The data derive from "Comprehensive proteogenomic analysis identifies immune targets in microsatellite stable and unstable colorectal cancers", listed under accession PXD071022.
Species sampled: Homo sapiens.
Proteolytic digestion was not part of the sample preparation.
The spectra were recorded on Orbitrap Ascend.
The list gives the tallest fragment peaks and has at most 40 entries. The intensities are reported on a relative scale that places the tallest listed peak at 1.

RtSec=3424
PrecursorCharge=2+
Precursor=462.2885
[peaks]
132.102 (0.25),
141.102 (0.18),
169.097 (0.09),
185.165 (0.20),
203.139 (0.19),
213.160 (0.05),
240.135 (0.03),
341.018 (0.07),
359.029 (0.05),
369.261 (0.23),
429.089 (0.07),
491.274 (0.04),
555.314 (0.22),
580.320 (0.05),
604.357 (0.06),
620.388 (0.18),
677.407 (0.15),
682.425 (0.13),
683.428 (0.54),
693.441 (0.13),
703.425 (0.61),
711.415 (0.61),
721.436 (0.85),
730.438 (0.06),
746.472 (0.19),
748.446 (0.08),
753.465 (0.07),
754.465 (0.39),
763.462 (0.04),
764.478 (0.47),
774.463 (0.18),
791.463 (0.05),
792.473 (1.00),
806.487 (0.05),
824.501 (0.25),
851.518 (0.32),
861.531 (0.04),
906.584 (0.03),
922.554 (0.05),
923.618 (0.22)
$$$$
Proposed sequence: VLRPPGTAL
ID confidence: 99%
Elemental formula: C42H74N12O11
Mass error: +2.6 ppm
Share of listed intensity explained: 65%
Bonds covered: 6 of 8
Species: Homo sapiens
Neutral mass: 922.562 Da
Annotated peaks:
132.102 y1+
203.139 y2+
555.314 y6+
711.415 y7+
824.501 y8+
213.160 b2+
369.261 b3+
620.388 b6+
721.436 b7+
792.473 b8+
806.487 y8-H2O+
703.425 b7-H2O+
774.463 b8-H2O+
185.165 a2+
693.441 a7+
764.478 a8+